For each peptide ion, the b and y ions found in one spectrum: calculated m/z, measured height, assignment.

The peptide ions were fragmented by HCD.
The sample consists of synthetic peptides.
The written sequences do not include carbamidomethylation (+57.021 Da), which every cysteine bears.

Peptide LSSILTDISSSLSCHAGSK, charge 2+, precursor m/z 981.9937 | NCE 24
291.1663	23	y3
401.2395	33	b4
514.3235	16	b5
725.3356	25	y14(2+)
730.3981	26	b7
746.3250	22	y7
781.8776	26	y15(2+)
838.4196	17	y16(2+)
843.4822	15	b8
925.4517	22	y18(2+)
946.4411	28	y9
1033.4731	24	y10
1120.5051	100	y11
1233.5892	30	y12
1348.6162	46	y13
1449.6638	74	y14
1562.7479	28	y15
1672.8210	17	b16

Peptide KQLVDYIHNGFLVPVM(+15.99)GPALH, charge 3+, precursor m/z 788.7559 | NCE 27
156.0768	87	y1
257.1608	5	b2
269.1608	10	y2
370.2449	5	b3
419.2180	40	y8(2+)
437.2507	4	y4
468.7522	4	y9(2+)
494.2722	11	y5
499.2769	11	b8(2+)
556.2984	9	b9(2+)
584.3402	7	b5
584.8091	14	b10(2+)
641.3076	13	y6
658.3433	53	b11(2+)
714.8853	67	b12(2+)
752.8901	5	y14(2+)
764.4196	68	b13(2+)
837.4287	100	y8
860.4876	10	b7
936.4971	15	y9
998.0115	7	y18(2+)
1049.5812	14	y10
1054.5535	15	y19(2+)
1253.6711	6	y12

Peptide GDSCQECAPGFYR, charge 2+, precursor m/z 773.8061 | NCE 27
173.0557	1	b2
175.1190	7	y1
260.0877	3	b3
338.1823	15	y2
420.1183	5	b4
485.2507	3	y3
542.2722	7	y4
548.1769	4	b5
564.2505	1	y9(2+)
639.3250	100	y5
644.2659	7	y10(2+)
677.2195	8	b6
687.7819	3	y11(2+)
710.3621	28	y6
837.2502	4	b7
870.3927	43	y7
908.2873	11	b8
999.4353	38	y8
1127.4939	18	y9
1209.4299	1	b11
1287.5245	1	y10
1372.4933	1	b12

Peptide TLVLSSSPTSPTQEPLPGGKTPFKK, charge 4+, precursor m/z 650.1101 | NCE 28
147.1128	6	y1
215.1390	100	b2
275.2078	1	y2
314.2074	54	b3
427.2915	12	b4
431.7609	2	y8(2+)
480.2873	54	y9(2+)
509.9558	2	y14(3+)
514.3235	7	b5
519.3289	7	y4
536.8293	2	y10(2+)
542.3068	91	y15(3+)
571.3174	28	y16(3+)
585.3557	28	y11(2+)
601.3555	2	b6
620.3766	2	y5
637.3509	40	y18(3+)
666.3616	12	y19(3+)
688.3876	8	b7
695.3723	2	y20(3+)
713.9062	15	y13(2+)
724.3829	4	y21(3+)
762.0776	7	y22(3+)
764.4301	21	y14(2+)
795.1005	5	y23(3+)
812.9565	96	y15(2+)
856.4725	26	y16(2+)
862.5145	3	y8
886.4880	4	b9
906.9963	11	y17(2+)
955.5227	30	y18(2+)
959.5673	25	y9
973.5201	3	b10
999.0388	6	y19(2+)
1042.5548	6	y20(2+)
1086.0708	13	y21(2+)
1169.7041	8	y11
1298.7467	1	y12

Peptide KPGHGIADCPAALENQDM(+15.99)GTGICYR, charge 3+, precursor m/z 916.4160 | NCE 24
175.1190	12	y1
226.1550	9	b2
338.1823	16	y2
420.2354	4	b4
468.7214	7	b9(2+)
477.2568	1	b5
487.2151	2	y8(2+)
498.2129	58	y3
517.2478	9	b10(2+)
544.7286	1	y9(2+)
552.7664	39	b11(2+)
588.2849	100	b12(2+)
590.3409	4	b6
608.7579	8	y10(2+)
611.2970	9	y4
644.8270	56	b13(2+)
661.3780	4	b7
665.7794	19	y11(2+)
668.3185	37	y5
709.3483	53	b14(2+)
730.3007	7	y12(2+)
766.3698	21	b15(2+)
769.3661	10	y6
776.4050	14	b8
786.8427	10	y13(2+)
822.3613	5	y14(2+)
826.3876	33	y7
830.3990	34	b16(2+)
887.9125	18	b17(2+)
906.4062	9	y16(2+)
936.4356	17	b9
961.4302	19	b18(2+)
973.4230	19	y8
986.4215	6	y17(2+)
989.9409	6	b19(2+)
1040.4647	14	b20(2+)
1068.9755	7	b21(2+)
1079.4535	1	y19(2+)
1088.4500	36	y9
1104.5255	14	b11
1125.5176	27	b22(2+)
1175.5626	21	b12
1205.5328	4	b23(2+)
1216.5085	14	y10
1261.5465	3	y23(2+)
1287.0646	4	b24(2+)
1288.6467	14	b13
1330.5514	30	y11
1417.6892	14	b14
1459.5940	17	y12
1531.7322	3	b15
1572.6781	7	y13
1643.7152	2	y14
1659.7908	1	b16

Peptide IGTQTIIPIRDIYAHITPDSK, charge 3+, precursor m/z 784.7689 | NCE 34
147.1128	33	y1
171.1128	30	b2
234.1448	83	y2
349.1718	13	y3
446.2245	100	y4
547.2722	65	y5
660.3563	21	y6
797.4152	15	y7
813.4359	50	y14(2+)
869.9780	27	y15(2+)
926.5200	44	y16(2+)
977.0438	39	y17(2+)
1120.1077	16	y20(2+)
1208.6997	12	b11

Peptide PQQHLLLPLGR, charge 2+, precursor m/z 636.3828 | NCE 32
175.1190	34	y1
226.1186	66	b2
354.1772	40	b3
442.2773	95	y4
459.7978	11	y8(2+)
491.2361	16	b4
555.3613	48	y5
604.3202	29	b5
668.4454	100	y6
717.4042	18	b6
781.5294	80	y7
830.4883	15	b7
918.5883	93	y8
1046.6470	57	y9

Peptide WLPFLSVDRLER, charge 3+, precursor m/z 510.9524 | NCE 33
175.1190	6	y1
287.1770	2	y4(2+)
300.1707	4	b2
304.1616	1	y2
394.2247	1	y6(2+)
417.2456	1	y3
437.7407	3	y7(2+)
494.2827	12	y8(2+)
567.8170	15	y9(2+)
573.3467	4	y4
616.3433	100	y10(2+)
672.8853	6	y11(2+)
787.4421	1	y6
874.4741	1	y7
987.5582	1	y8
1134.6266	1	y9

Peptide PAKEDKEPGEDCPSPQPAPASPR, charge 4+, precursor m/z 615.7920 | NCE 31
169.0972	12	b2
175.1190	3	y1
264.1505	25	y5(2+)
272.1717	2	y2
297.1921	3	b3
348.1954	14	y7(2+)
359.2037	2	y3
399.7032	2	b7(2+)
426.2347	2	b4
430.2408	4	y4
448.2296	1	b8(2+)
452.8627	3	b12(3+)
460.7511	8	y9(2+)
476.7404	1	b9(2+)
514.2243	10	b14(3+)
527.2936	100	y5
541.2617	6	b5
546.5753	4	b15(3+)
589.2614	4	b16(3+)
598.3307	7	y6
598.7751	5	b11(2+)
621.6124	3	b17(3+)
645.2914	2	b18(3+)
669.3566	2	b6
678.7905	28	b12(2+)
690.3223	1	y13(2+)
695.3835	95	y7
727.3168	4	b13(2+)
770.8328	59	b14(2+)
798.3992	5	b7
819.3593	3	b15(2+)
823.4421	1	y8
883.3885	30	b16(2+)
920.4948	5	y9
967.4335	2	b18(2+)
1196.5430	2	b11
1356.5736	2	b12

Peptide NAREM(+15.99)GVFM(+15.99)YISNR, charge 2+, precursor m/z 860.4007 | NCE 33
175.1190	100	y1
186.0873	15	b2
342.1884	36	b3
376.1939	37	y3
471.2310	18	b4
489.2780	31	y4
652.3413	17	y5
1102.5350	13	y9

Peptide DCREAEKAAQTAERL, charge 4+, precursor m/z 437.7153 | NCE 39
132.1019	69	y1
288.2030	39	y2
297.1326	6	b7(3+)
417.2456	100	y3
432.1660	8	b3
480.7138	22	b8(2+)
488.2827	94	y4
516.2324	11	b9(2+)
561.2086	17	b4
589.3304	34	y5
632.2457	18	b5
717.3890	8	y6
761.2883	39	b6

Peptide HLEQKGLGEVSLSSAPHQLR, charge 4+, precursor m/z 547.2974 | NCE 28
175.1190	7	y1
251.1503	43	b2
277.1639	11	y4(2+)
325.6903	98	y5(2+)
361.2088	8	y6(2+)
403.7296	32	b7(2+)
404.7249	8	y7(2+)
416.2616	11	y3
448.2408	15	y8(2+)
496.7616	9	b9(2+)
504.7829	9	y9(2+)
508.2514	12	b4
546.2958	22	b10(2+)
553.3205	19	y4
589.8118	21	b11(2+)
597.8331	22	y11(2+)
636.3464	20	b5
646.0131	20	y18(3+)
646.3539	37	b12(2+)
650.3733	100	y5
683.7078	29	y19(3+)
689.8699	11	b13(2+)
690.8651	50	y13(2+)
733.3859	11	b14(2+)
775.9179	14	y15(2+)
895.4744	18	y8